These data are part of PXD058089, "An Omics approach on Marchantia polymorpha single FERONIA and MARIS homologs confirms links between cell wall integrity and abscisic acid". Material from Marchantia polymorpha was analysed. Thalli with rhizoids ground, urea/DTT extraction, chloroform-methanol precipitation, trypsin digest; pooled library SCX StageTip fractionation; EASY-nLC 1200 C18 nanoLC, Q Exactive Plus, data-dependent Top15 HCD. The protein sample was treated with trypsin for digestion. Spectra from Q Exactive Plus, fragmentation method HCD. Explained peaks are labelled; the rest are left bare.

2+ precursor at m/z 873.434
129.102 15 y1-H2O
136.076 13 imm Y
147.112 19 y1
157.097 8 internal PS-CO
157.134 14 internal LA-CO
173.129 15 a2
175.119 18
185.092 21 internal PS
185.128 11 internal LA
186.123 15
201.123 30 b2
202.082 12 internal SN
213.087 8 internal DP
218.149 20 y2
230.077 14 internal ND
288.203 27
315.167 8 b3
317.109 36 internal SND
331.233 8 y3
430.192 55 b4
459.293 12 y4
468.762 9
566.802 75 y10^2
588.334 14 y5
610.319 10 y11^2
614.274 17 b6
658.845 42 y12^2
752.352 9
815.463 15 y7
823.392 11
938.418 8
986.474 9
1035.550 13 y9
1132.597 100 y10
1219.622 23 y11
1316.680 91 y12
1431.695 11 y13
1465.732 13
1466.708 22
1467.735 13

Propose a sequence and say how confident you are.
ISNDPSPGYNIEQLAK, 90%

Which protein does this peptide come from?
Glycoprotease 2 (GCP2, A0A176WL81), residues 170 to 185.